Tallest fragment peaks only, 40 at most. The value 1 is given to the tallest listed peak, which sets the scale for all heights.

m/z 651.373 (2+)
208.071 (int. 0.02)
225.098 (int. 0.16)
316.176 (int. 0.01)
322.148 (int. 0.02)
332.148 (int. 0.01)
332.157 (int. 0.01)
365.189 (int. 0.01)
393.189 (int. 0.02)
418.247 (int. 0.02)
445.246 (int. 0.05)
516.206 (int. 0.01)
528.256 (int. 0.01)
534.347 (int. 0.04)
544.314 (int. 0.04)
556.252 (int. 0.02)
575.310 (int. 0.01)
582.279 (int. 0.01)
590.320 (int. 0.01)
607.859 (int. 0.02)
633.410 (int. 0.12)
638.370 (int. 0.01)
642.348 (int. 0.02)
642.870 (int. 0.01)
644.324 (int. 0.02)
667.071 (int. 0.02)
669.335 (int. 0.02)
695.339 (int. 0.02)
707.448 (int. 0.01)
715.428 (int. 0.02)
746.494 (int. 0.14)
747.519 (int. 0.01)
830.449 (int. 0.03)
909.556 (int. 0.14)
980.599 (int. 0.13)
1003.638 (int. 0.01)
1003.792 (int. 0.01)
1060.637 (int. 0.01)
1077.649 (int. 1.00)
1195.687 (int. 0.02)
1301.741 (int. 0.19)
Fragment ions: 225.098 is b2; 322.148 is b3; 393.189 is b4; 418.247 is y3-NH3; 445.246 is internal PAYL; 528.256 is a5; 534.347 is y4; 544.314 is internal PAYLV; 556.252 is b5; 607.859 is y10²⁺; 633.410 is y5; 669.335 is b6; 746.494 is y6; 909.556 is y7; 980.599 is y8; 1077.649 is y9; 1301.741 is parent
Putative peptide: SHPAYLVVFLR (almost certain)
Modified residues: none
Chemical formula: C63H96N16O14
Matched intensity: 86%
From protein: Rho guanine nucleotide exchange factor 11 (Arhgef11, Q68FM7)
Protein positions: 359-369

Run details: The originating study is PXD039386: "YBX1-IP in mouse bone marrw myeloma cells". This sample is of Mus musculus origin. Sample details: material: bone marrow myeloma cells; treatment: immunoprecipitation with anti-YBX1 antibody; extract: YBX1 immunoprecipitate, in-gel trypsin digest. Digest: trypsin. Instrument: Q Exactive HF; fragmentation: CID.